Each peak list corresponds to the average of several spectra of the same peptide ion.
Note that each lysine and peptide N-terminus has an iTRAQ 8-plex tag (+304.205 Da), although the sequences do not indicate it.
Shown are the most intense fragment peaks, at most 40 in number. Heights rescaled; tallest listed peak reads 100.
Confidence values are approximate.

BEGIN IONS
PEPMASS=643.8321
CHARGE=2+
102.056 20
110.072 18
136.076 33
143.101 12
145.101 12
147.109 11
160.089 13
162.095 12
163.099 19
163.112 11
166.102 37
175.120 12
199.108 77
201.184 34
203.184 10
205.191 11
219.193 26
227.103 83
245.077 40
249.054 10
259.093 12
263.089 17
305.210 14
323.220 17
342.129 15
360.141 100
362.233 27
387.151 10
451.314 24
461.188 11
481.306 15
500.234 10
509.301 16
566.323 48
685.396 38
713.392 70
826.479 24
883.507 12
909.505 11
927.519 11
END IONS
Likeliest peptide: GFGFITPED - 99%
Modified residues: only the fixed ones; Explained intensity: 63%; Bonds covered: 7 of 8; Protein match: Cold shock-like protein CspE (cspE, P0A972); Taxon: Escherichia coli; Stretches of unproven order: E8-D9
Fragment ions:
360.141 y3
227.103 internal PE
199.108 internal TP
713.392 b4
566.323 b3
245.077 y2-H2O
685.396 a4
362.233 b1
826.479 b5
102.056 imm(E)
263.089 y2
509.301 b2
481.306 a2
342.129 y3-H2O
305.210 tag ion
927.519 b6
461.188 y4
909.505 b6-H2O

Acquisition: The sample material stems from Escherichia coli. The fragmentation method was HCD.